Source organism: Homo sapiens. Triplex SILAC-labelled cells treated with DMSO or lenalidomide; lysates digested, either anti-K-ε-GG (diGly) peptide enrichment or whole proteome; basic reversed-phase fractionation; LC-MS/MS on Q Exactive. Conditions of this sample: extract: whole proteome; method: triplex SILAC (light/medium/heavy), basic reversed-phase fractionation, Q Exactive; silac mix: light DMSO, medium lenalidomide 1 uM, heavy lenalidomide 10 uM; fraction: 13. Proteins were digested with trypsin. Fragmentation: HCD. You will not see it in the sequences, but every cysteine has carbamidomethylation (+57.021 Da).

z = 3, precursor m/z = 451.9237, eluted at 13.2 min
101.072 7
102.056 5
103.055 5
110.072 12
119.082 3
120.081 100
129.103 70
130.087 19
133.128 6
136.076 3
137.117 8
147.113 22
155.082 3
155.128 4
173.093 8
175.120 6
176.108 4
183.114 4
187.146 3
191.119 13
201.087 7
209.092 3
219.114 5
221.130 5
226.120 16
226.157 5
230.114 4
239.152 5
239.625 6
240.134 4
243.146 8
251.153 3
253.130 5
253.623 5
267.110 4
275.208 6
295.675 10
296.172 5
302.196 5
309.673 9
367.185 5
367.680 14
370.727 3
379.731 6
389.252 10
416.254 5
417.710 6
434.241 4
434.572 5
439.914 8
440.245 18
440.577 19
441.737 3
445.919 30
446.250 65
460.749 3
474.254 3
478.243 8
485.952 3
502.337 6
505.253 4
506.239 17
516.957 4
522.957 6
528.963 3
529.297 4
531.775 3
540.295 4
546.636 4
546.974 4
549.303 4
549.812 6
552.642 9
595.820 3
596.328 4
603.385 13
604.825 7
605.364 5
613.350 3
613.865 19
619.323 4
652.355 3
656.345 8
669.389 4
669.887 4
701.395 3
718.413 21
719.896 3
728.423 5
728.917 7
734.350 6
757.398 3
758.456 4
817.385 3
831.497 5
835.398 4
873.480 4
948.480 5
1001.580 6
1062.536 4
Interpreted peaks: 147.113 = y(1); 275.208 = y(2); 389.252 = y(3); 502.337 = y(4); 603.385 = y(5); 302.196 = y(5)++; 718.413 = y(6); 831.497 = y(7); 416.254 = y(7)++; 549.303 = y(9)++; 613.350 = y(10)++; 129.103 = y(1)-H2O; 130.087 = y(1)-NH3; 540.295 = y(9)-H2O++; 239.152 = b(2)-H2O; 240.134 = b(2)-NH3; 505.253 = b(4)-H2O; 506.239 = b(4)-NH3; 253.130 = b(4)-H2O++; 253.623 = b(4)-NH3++; 619.323 = b(5)-NH3; 309.673 = b(5)-H2O++; 734.350 = b(6)-NH3; 367.185 = b(6)-H2O++; 367.680 = b(6)-NH3++; 835.398 = b(7)-NH3; 417.710 = b(7)-H2O++; 948.480 = b(8)-NH3; 474.254 = b(8)-H2O++; 595.820 = b(10)-NH3++; 101.072 = a(1); 445.919 = precursor-H2O+++; 446.250 = precursor-NH3+++; 102.056 = immonium E; 110.072 = immonium H
Candidate peptides:
- QKEHLDTLNKK (99%)
Modified residues: none | Backbone bonds with an ion: 9 of 10 | Protein's organism: Homo sapiens | Neutral mass: 1352.749 Da